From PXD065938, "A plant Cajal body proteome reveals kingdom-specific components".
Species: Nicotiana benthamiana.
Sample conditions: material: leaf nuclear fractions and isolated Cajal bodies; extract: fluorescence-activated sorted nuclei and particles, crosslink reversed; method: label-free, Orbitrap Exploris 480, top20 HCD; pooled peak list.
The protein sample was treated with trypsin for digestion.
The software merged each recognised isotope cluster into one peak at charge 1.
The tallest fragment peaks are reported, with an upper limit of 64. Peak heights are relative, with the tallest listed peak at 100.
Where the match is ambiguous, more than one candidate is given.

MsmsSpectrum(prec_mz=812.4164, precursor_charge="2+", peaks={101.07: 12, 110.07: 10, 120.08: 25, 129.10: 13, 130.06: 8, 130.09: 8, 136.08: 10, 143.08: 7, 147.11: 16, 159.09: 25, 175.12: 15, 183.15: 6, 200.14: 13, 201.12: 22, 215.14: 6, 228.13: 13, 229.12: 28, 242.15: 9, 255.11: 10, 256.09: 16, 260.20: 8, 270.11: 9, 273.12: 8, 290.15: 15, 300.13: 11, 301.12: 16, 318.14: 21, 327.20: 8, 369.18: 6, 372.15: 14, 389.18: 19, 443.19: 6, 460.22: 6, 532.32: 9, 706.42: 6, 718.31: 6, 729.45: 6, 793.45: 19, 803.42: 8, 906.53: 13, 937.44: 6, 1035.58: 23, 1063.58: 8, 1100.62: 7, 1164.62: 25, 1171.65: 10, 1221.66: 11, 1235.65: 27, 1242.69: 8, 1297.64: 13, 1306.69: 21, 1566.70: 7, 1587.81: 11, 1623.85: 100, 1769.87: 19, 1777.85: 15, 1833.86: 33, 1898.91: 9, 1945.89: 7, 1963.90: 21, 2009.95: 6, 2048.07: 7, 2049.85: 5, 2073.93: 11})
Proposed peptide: [Acetyl]-QFAAEEISSM[Oxidation]VLIK, favoured
Precursor neutral mass: 1622.818 Da
Fragment ions: immonium Q at 101.07; immonium F at 120.08; y1-H2O at 129.10; y1-NH3 at 130.09; a1 at 143.08; y1 at 147.11; y2 at 260.20; a2 at 290.15; b2-H2O at 300.13; b2-NH3 at 301.12; b2 at 318.14; b3-NH3 at 372.15; b3 at 389.18; b4-NH3 at 443.19; b4 at 460.22; y6 at 706.42; b6 at 718.31; y7-CH4SO at 729.45; y7 at 793.45; prec-H2O^2+ at 803.42; y8 at 906.53; y9 at 1035.58; y10-CH4SO at 1100.62; y10 at 1164.62; y11-CH4SO at 1171.65; y11 at 1235.65; y12-CH4SO at 1242.69; y12 at 1306.69